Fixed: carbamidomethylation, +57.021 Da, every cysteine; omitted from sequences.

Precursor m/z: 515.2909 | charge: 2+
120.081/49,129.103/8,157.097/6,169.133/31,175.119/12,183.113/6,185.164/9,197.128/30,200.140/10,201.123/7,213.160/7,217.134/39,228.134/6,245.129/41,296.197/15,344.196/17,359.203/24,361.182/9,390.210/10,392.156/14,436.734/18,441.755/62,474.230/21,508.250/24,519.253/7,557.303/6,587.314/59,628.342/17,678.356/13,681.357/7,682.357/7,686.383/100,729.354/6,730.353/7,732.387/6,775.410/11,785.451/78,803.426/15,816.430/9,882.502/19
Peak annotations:
ion	m/z
y6	686.383
y7	785.451
y8++	441.755
y5	587.314
imm(F)	120.081
b2	245.129
a2	217.134
internal-PV-CO	169.133
internal-PV	197.128
y3	359.203
y4	474.230
y8	882.502
b3	344.196
internal-PVV	296.197
y1	175.119
internal-VL-CO	185.164
internal-VL	213.160
Best candidate: FPVVLDSPR
ID confidence: 0.99
Could also be: none
PTMs: none; Molecular formula: C48H76N12O13; Precursor mass error: +1.7 ppm; Bonds covered: 7 of 8; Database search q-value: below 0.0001; Residues the ladder does not order: S7-P8

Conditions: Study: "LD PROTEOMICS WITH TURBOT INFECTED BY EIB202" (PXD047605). Taxon: Scophthalmus maximus. Recorded for this sample: material: liver lipid droplets; time: 48 hours post-injection; treatment: PBS injection (control). Digestion enzyme: trypsin. Instrument used: Q Exactive HF. Fragmentation used: HCD.